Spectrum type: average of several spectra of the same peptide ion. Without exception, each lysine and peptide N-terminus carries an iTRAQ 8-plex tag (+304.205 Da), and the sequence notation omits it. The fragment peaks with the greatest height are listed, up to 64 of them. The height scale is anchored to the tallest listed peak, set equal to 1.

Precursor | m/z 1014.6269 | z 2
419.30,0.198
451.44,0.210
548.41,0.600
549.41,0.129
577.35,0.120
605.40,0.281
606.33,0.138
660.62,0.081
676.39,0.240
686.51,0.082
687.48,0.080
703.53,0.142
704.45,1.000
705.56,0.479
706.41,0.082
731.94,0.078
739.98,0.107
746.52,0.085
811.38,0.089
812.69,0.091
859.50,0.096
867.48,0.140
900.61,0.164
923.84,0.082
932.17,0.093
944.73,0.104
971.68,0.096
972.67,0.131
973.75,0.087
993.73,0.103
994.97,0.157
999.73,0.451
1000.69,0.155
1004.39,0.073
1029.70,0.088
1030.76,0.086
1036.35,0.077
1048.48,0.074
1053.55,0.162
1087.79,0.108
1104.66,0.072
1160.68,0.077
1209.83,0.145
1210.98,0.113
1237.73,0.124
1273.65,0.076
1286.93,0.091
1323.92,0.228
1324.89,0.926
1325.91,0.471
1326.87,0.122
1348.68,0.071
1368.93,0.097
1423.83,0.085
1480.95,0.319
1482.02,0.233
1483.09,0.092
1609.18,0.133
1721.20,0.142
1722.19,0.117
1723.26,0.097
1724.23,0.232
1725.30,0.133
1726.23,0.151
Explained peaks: [(451.44, "y1"), (548.41, "y2"), (1029.70, "y7"), (1324.89, "y10"), (419.30, "b1"), (605.40, "b2"), (704.45, "b3"), (900.61, "b5"), (999.73, "b6"), (1209.83, "b8"), (1480.95, "b11"), (686.51, "b3-18"), (577.35, "a2"), (676.39, "a3"), (971.68, "a6"), (549.41, "y2+i"), (606.33, "b2+i"), (705.56, "b3+i"), (1000.69, "b6+i"), (1210.98, "b8+i"), (1325.91, "y10+i"), (1482.02, "b11+i")]
Potential peptides:
- NWVPVVPLSALPK (99%)
Modified residues: only the fixed ones
Chemical formula: C83[13C]14H158N22[15N]2O22
Calculated mass: 2027.2393 Da
Explained intensity: 59%
Order not fixed by the main ion series: P4-V5, P7-L8, S9-L11

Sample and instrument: The biological source of the sample is Arabidopsis thaliana. Fragmentation mode: CID. Fragment tolerance: 0.5 m/z.